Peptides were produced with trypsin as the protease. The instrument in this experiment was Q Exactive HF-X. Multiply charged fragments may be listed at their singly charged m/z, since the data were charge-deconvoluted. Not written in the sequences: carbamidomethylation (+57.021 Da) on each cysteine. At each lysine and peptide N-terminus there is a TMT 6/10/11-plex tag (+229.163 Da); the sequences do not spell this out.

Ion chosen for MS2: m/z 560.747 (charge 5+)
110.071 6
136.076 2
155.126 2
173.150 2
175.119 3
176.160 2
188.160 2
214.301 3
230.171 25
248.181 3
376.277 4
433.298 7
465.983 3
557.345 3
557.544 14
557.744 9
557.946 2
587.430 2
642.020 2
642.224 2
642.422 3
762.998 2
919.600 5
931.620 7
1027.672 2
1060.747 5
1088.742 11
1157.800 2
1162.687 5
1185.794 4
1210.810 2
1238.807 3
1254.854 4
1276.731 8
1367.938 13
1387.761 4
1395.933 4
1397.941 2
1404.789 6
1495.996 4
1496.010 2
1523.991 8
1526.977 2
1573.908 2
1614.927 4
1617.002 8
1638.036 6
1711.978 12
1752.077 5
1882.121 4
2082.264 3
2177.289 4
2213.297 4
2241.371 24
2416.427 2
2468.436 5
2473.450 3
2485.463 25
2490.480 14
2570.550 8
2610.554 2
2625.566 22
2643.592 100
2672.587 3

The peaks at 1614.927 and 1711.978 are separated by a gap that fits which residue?
Here the gap is 97.051, a match for proline (P) with its residue mass of 97.053.

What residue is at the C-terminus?
Lysine [K].

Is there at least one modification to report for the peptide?
No modification to report.

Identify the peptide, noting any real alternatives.
1. KSGKPPLQNNEKEGK, probability 0.99

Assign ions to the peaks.
mz,ion
230.171,whole tag
376.277,y1
433.298,y2
465.983,b7(3+)
557.345,p-NH3(5+)
587.430,b1
919.600,y4
1060.747,a4
1088.742,b4
1157.800,a5
1162.687,y6
1185.794,b5
1276.731,y7
1367.938,a7
1387.761,y8-NH3
1395.933,b7
1404.789,y8
1495.996,a8
1523.991,b8
1614.927,y10
1638.036,b9
1711.978,y11
1752.077,b10
2213.297,y14